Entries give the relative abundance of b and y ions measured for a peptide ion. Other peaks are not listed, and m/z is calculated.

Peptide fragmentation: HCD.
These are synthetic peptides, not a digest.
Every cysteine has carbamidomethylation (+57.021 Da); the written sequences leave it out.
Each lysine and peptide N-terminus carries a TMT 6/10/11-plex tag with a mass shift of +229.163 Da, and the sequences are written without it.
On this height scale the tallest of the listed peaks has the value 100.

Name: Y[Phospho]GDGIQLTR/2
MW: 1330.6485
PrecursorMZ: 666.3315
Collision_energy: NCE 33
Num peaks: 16
175.119 56 y1
276.167 17 y2
389.251 14 y3
473.200 10 b1
517.309 13 y4
530.221 3 b2
630.393 5 y5
645.248 100 b3
687.415 100 y6
702.270 13 b4
802.442 2 y7
815.354 23 b5
859.463 8 y8
943.412 22 b6
1056.496 11 b7
1157.544 6 b8

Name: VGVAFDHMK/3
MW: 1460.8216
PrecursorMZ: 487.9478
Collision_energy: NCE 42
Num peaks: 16
322.691 19 y3++
329.239 20 b1
376.276 79 y1
380.205 2 y4++
386.260 46 b2
453.739 1 y5++
478.264 6 b7++
485.328 72 b3
507.316 100 y2
556.366 65 b4
644.375 19 y3
703.434 12 b5
759.402 7 y4
818.461 55 b6
906.471 2 y5
977.508 2 y6

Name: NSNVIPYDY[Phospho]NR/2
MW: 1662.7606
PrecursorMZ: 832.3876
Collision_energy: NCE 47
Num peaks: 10
175.119 48 y1
289.162 9 y2
344.213 34 b1
431.245 28 b2
532.192 33 y3
545.288 100 b3
644.357 33 b4
647.219 4 y4
757.441 5 b5
907.335 10 y6

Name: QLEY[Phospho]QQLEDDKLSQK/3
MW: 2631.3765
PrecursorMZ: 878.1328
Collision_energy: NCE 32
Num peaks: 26
358.229 43 b1
376.276 43 y1
471.313 20 b2
504.334 8 y2
531.358 100 y5++
588.871 82 y6++
591.366 19 y3
600.355 18 b3
646.385 21 y7++
704.450 12 y4
710.906 12 y8++
767.448 11 y9++
831.477 4 y10++
843.385 10 b4
895.507 7 y11++
964.974 10 b11++
971.444 10 b5
1017.021 11 y12++
1021.516 12 b12++
1061.708 5 y5
1081.543 4 y13++
1099.502 9 b6
1129.061 5 b14++
1138.085 21 y14++
1456.656 17 b9
1571.683 10 b10

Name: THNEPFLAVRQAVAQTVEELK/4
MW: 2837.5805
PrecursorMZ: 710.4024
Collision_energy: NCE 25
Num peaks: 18
356.185 9 b4++
376.276 82 y1
489.360 55 y2
588.663 9 b14+++
618.402 55 y3
631.349 27 b15+++
665.032 45 b16+++
741.069 18 b18+++
747.445 100 y4
797.439 9 b12++
846.513 18 y5
846.973 45 b13++
882.491 36 b14++
946.521 45 b15++
997.044 36 b16++
1046.579 27 b17++
1111.100 9 b18++
1175.621 9 b19++